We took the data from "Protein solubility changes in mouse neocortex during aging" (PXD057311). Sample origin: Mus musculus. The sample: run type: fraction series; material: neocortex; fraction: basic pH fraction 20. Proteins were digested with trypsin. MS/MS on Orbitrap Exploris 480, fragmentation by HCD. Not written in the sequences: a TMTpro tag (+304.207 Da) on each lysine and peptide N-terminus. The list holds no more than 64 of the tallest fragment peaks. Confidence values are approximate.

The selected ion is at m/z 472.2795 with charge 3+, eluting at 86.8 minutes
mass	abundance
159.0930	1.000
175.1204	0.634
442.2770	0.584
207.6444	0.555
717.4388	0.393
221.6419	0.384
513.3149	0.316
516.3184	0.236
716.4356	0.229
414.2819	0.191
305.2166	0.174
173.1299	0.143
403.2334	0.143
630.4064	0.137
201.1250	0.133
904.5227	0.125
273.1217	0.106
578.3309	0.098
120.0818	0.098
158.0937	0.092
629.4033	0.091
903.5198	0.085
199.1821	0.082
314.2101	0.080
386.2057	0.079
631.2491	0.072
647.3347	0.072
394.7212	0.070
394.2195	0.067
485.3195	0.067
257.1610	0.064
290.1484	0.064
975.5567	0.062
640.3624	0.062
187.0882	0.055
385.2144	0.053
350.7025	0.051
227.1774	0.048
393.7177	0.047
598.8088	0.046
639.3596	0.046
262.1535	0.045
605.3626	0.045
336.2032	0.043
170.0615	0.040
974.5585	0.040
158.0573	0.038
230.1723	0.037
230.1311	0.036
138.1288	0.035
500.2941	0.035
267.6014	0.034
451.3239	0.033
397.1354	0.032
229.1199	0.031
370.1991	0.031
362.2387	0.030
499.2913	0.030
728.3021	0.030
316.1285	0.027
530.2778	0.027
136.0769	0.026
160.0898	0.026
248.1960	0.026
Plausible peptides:
1. HAWSILLDR: 99%
Molecular formula: C59[13C]7H104N16[15N]2O16; Calculated monoisotopic mass: 1413.8053 Da; Intensity explained: 64%; From protein: Dipeptidyl peptidase 8 (Dpp8, Q80YA7); Taxon: Mus musculus; Stretches of unproven order: none
Peak labels: y1 = 175.1204; y2 = 290.1484; y3 = 403.2334; y4 = 516.3184; y5 = 629.4033; y6 = 716.4356; b1 = 442.2770; b1++ = 221.6419; b2 = 513.3149; b2++ = 257.1610; b4++ = 393.7177; y1-NH3 = 158.0937; y2-NH3 = 273.1217; y3-NH3 = 386.2057; y4-NH3 = 499.2913; a1 = 414.2819; a2 = 485.3195; internal-SI-CO = 173.1299; internal-IL-CO = 199.1821; internal-SI = 201.1250; internal-IL = 227.1774; internal-LD = 229.1199; internal-SIL = 314.2101; internal-WSIL = 500.2941; imm W = 159.0930; whole tag = 305.2166